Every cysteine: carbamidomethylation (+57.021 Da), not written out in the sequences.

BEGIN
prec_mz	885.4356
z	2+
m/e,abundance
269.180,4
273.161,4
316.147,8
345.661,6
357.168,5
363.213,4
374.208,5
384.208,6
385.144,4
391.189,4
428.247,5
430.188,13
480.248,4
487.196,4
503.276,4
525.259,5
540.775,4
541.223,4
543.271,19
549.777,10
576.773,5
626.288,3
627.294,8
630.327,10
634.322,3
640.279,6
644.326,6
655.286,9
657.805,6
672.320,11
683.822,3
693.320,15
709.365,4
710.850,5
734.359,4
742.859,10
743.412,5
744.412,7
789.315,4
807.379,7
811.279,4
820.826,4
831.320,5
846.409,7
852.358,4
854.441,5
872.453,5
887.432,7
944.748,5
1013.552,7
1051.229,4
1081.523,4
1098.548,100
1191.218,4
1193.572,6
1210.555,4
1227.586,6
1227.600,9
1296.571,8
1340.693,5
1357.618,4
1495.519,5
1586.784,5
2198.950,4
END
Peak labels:
b3	316.147
y3	374.208
internal SLNL	428.247
b4	430.188
b5-H2O	525.259
y9-H2O 2+	540.775
b5	543.271
y9 2+	549.777
y5	630.327
b6-NH3	655.286
b6	672.320
y6	743.412
y7-H2O	854.441
y7	872.453
y9-NH3	1081.523
y9	1098.548
y10-NH3	1210.555
y10	1227.600
y11	1340.693
Peptide matches:
#1 DSLNLEPEEIQQQAR: 0.99
Chemical formula: C73H120N22O29 | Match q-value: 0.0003 | Taxon: Mus musculus | Measured neutral mass: 1768.857 Da | Order not shown by the fragments: D1-L3, P7-E8, Q13-R15

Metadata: Source species: Mus musculus. Experimental condition: material: sperm from caudal epididymis; time: 8 weeks old; multiplexed genotypes: Tmem232 knockout and wild type. Digestion: trypsin. The spectra were recorded on timsTOF Pro. The software merged each recognised isotope cluster into one peak at charge 1.